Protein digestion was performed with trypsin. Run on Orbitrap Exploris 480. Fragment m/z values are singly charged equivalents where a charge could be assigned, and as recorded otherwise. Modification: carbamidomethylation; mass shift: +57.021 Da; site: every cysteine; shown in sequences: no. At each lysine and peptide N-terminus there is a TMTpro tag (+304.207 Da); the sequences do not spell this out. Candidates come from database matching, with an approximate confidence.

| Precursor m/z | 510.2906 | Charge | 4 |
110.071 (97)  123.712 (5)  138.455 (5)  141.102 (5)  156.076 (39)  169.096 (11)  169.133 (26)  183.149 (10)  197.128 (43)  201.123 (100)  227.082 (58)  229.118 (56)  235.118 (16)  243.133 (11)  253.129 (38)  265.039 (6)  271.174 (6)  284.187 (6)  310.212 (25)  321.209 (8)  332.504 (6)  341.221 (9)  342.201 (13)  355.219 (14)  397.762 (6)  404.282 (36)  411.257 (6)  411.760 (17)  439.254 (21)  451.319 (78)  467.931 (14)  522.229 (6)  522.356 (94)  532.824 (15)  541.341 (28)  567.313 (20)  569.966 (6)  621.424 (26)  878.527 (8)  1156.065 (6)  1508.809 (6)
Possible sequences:
1. VHPALLEAEHVALTPH (99%)
Mass error: +0.0 ppm
Intensity explained: 32%
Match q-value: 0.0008
Measured neutral mass: 2037.133 Da
Termini: one end was not made by the enzyme
Residues the ladder does not order: P3-A4, L6-E7, A8-H10, V11-T14
Labelled peaks:
110.071  imm H
156.076  y1+
235.118  y2-H2O+
253.129  y2+
271.174  b2++
355.219  b4++
404.282  b1+
411.760  b5++
467.931  b10+++
532.824  b7++
541.341  b2+